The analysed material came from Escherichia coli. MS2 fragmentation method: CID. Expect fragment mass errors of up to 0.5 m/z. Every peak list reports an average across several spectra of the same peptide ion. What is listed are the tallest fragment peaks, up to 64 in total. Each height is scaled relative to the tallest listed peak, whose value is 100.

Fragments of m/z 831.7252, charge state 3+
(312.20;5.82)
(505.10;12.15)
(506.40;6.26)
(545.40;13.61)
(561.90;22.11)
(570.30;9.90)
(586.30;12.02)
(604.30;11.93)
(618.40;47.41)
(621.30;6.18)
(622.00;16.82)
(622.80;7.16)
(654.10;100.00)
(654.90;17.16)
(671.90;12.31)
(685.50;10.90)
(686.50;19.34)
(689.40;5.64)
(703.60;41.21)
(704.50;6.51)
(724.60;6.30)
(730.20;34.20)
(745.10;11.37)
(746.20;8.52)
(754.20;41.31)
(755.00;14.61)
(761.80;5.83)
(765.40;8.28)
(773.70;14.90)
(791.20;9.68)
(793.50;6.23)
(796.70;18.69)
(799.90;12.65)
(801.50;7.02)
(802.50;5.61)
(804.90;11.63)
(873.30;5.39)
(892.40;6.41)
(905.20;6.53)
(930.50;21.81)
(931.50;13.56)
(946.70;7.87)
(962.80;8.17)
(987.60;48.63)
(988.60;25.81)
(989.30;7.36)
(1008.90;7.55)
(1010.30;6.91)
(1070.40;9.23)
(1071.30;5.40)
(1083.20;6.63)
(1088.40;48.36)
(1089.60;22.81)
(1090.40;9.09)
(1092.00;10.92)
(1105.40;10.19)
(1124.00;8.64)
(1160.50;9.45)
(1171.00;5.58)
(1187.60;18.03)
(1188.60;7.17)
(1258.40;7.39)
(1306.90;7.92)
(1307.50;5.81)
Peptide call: M[Oxidation]HAEGRPVDILAVTGNMDEEHR
Conf.: 99%
Competing matches: none in contention
Elemental formula: C102H165N33O36S2; Calculated mass: 2492.1536 Da; Share of listed intensity explained: 58%; Cleavages seen: 11 of 21; Residues the ladder does not order: M1-H2, A3-I10, N16-M17
Assignments: 312.20 is y2, 561.90 is b10++, 570.30 is y4, 618.40 is b11++, 654.10 is b12++, 685.50 is y5, 686.50 is y12++, 703.60 is b13++, 745.10 is b14-H2O++, 754.20 is b14++, 905.20 is b17++, 930.50 is y7, 931.50 is y7 M+1, 962.80 is b18++, 987.60 is y8, 988.60 is y8 M+1, 1088.40 is y9, 1089.60 is y9 M+1, 1105.40 is y20++, 1160.50 is b21++, 1187.60 is y10, 1188.60 is y10 M+1, 1306.90 is b12